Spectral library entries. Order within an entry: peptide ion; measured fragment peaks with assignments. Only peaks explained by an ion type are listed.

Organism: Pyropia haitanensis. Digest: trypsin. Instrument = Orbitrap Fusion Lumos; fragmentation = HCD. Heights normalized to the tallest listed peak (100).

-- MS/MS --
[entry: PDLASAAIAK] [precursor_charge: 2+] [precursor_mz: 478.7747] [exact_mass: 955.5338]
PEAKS
(129.102 16) y1-H2O;(130.086 10) y1-NH3;(147.113 20) y1;(185.092 44) a2
(201.123 27) y2-NH3;(213.087 100) b2;(218.150 32) y2;(229.119 7) internal-DL
(230.114 13) internal-ASA;(301.152 22) internal-ASAA;(326.172 26) b3;(331.235 18) y3
(343.199 10) internal-LASA;(397.211 10) b4;(402.273 12) y4;(466.233 6) b5-H2O
(473.309 9) y5;(537.271 6) b6-H2O;(555.282 6) b6;(560.340 34) y6
(608.304 6) b7-H2O;(626.317 13) b7;(631.378 49) y7;(744.460 38) y8
(859.487 55) y9
Assignment confidence: very high

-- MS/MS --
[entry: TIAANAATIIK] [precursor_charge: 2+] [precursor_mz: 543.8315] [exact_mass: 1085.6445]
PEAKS
(129.102 13) y1-H2O;(147.113 14) y1;(187.144 100) a2;(215.139 23) b2
(286.177 7) b3;(474.331 6) y4;(595.320 8) b7-H2O;(616.406 6) y6
(730.447 11) y7;(801.487 14) y8;(872.522 50) y9
Assignment confidence: very high